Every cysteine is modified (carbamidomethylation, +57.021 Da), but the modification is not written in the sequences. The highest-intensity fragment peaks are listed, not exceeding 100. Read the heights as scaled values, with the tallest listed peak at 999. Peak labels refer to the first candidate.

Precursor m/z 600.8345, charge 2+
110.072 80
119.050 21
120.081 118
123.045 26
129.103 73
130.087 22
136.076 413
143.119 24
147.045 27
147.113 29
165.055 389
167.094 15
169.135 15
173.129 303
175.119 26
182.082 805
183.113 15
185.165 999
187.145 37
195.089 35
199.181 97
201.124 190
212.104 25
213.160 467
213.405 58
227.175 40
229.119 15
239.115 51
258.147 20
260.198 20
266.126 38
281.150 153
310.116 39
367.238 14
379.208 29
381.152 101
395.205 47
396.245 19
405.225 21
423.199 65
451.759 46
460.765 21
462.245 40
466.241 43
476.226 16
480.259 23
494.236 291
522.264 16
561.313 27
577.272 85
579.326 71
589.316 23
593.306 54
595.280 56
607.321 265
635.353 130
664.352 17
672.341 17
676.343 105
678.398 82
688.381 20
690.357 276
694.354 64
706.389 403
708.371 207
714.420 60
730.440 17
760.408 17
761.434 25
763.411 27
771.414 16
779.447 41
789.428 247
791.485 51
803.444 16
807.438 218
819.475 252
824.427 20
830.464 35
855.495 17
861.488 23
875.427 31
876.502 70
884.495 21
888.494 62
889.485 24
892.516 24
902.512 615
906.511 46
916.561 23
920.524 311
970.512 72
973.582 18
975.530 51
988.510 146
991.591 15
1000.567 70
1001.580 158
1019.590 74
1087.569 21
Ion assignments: 110.072 is Imm-H; 136.076 is Imm-Y; 167.094 is internal GH-CO; 173.129 is internal TV-CO; 182.082 is y1; 183.113 is internal TV-H2O; 185.165 is a2; 195.089 is internal GH; 201.124 is internal TV; 213.160 is b2; 229.119 is internal ID; 266.126 is internal GHA; 281.150 is y2; 310.116 is internal DGH; 379.208 is internal GHAI; 381.152 is internal DGHA; 423.199 is internal IDGH; 451.759 is b9-H2O^2; 460.765 is b9^2; 635.353 is b6; 678.398 is a7; 688.381 is b7-H2O; 706.389 is b7; 819.475 is b8; 875.427 is y8; 902.512 is b9-H2O; 920.524 is b9; 988.510 is y9; 991.591 is a10; 1001.580 is b10-H2O; 1019.590 is b10
Candidate: LVIDGHAITVY (prob. 99%)
Mods: none
Molecular formula: C56H89N13O16
Calculated mass: 1199.6550 Da
Bond coverage: 7 of 10
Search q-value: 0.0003
Source protein: Glyceraldehyde-3-phosphate dehydrogenase (gapdh, Q5XJ10)
Protein positions: 65-75
Organism: Danio rerio
Observed mass: 1199.654 Da
Order taken from the database: L1-V2, D4-H6

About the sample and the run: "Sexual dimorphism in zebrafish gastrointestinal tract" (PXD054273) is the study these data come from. organism=Danio rerio. Experimental condition: material: gastrointestinal tract. The digesting enzyme was trypsin. Instrument: Q Exactive HF (fragmentation by HCD).